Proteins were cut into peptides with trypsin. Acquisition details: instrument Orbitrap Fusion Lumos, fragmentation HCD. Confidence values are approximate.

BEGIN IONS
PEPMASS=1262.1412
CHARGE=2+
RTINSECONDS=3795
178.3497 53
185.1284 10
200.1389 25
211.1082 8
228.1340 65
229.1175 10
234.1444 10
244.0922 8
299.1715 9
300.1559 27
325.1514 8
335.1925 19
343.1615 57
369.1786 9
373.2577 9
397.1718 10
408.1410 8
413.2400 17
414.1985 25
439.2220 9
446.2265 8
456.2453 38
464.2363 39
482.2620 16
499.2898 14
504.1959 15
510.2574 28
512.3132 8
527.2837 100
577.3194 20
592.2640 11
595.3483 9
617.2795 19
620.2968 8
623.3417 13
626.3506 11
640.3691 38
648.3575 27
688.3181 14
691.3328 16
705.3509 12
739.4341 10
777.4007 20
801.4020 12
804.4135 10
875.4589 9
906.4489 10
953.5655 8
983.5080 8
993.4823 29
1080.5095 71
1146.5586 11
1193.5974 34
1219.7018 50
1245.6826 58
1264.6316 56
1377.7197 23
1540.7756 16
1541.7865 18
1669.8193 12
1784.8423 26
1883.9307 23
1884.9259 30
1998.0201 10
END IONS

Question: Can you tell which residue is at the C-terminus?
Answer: Lysine, symbol K.

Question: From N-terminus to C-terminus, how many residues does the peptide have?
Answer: 23 residues.

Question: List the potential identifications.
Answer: NLDLAIVDEYIAISSEEAIETSK
Confidence: high, 99%
Alternative assignments: none

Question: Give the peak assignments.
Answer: 185.1284 internal LA | 200.1389 a2 | 211.1082 b2-17 | 228.1340 b2 | 229.1175 internal LD | 234.1444 y2 | 300.1559 internal DLA | 325.1514 b3-18 | 335.1925 y3 | 343.1615 b3 | 408.1410 internal DEY | 413.2400 internal LDLA | 439.2220 b4-17 | 446.2265 y4-18 | 456.2453 b4 | 464.2363 y4 | 499.2898 a5 | 510.2574 b5-17 | 527.2837 b5 | 577.3194 y5 | 623.3417 b6-17 | 640.3691 b6 | 648.3575 y6 | 739.4341 b7 | 777.4007 y7 | 906.4489 y8 | 983.5080 b9 | 993.4823 y9 | 1080.5095 y10 | 1146.5586 b10 | 1193.5974 y11 | 1264.6316 y12 | 1377.7197 y13 | 1540.7756 y14 | 1541.7865 y14 13C | 1669.8193 y15 | 1784.8423 y16 | 1883.9307 y17 | 1884.9259 y17 13C

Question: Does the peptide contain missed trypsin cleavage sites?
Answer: Zero.

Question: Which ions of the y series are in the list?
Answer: y2, y3, y4, y5, y6, y7, y8, y9, y10, y11, y12, y13, y14, y15, y16 and y17.

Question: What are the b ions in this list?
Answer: b2, b3, b4, b5, b6, b7, b9 and b10.